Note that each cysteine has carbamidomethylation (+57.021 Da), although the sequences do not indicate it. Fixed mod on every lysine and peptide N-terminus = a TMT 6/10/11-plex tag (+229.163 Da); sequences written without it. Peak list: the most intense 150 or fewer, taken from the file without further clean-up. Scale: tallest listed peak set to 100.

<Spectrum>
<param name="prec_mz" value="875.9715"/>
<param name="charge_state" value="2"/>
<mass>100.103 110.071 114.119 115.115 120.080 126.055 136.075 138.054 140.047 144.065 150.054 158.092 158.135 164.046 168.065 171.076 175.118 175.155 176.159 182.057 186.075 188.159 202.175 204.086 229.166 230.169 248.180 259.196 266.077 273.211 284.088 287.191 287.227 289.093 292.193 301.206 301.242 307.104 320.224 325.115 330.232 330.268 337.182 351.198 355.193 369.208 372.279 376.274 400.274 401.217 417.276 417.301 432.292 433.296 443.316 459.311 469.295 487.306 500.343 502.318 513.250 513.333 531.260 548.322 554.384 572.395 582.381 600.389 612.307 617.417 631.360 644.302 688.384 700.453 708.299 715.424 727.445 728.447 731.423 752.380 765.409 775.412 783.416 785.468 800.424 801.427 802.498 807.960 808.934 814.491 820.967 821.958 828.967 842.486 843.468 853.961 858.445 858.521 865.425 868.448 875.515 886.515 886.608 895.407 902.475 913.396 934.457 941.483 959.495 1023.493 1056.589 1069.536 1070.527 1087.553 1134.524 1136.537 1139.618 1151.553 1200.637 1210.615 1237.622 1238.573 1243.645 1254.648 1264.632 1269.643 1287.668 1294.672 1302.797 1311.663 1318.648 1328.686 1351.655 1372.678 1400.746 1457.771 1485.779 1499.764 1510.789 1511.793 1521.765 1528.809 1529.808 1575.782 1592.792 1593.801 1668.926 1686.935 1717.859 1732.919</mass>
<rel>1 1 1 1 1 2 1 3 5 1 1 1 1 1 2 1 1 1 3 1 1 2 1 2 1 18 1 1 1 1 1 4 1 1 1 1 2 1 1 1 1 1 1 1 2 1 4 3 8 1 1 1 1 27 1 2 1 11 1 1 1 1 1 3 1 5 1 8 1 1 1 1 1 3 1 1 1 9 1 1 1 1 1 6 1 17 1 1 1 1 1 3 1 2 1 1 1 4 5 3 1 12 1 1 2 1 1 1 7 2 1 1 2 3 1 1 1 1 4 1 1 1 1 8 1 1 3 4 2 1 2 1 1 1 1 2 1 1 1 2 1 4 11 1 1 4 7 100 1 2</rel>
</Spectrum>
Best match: GLSIQGTP(+15.99)GM(+15.99)DGK (75%) / another sequence or form (25%)
Peak labels: 433.30 (y2) | 230.17 (intact tag) | 801.43 (y6-CH4SO) | 886.52 (b7) | 487.31 (b3) | 728.45 (b5) | 1254.65 (b11-CH4SO) | 400.27 (b2) | 600.39 (b4) | 959.50 (y8-CH4SO) | 785.47 (b6) | 572.40 (a4) | 865.43 (y6) | 287.19 (b1) | 858.52 (a7) | 372.28 (a2) | 1200.64 (y10-CH4SO) | 376.27 (y1) | 1087.55 (y9-CH4SO) | 1287.67 (y11-CH4SO) | 548.32 (y3) | 700.45 (a5) | 1023.49 (y8) | 902.48 (y7-CH4SO) | 1318.65 (b11) | 459.31 (a3) | 582.38 (b4-H2O) | 469.30 (b3-H2O) | 1151.55 (y9) | 631.36 (y4-CH4SO) | 688.38 (y5-CH4SO) | 1134.52 (y9-NH3) | 1056.59 (b9) | 1351.66 (y11) | 259.20 (a1) | 1400.75 (y12-CH4SO) | 1264.63 (y10) | 1311.66 (b12-CH4SO) | 1139.62 (b10-CH4SO) | 752.38 (y5)

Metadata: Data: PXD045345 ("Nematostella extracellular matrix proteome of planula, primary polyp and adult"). The analysed material came from Nematostella vectensis. Experimental condition: material: decellularized mesoglea (extracellular matrix). For digestion, trypsin was used. Tandem mass spectra were obtained on Q Exactive.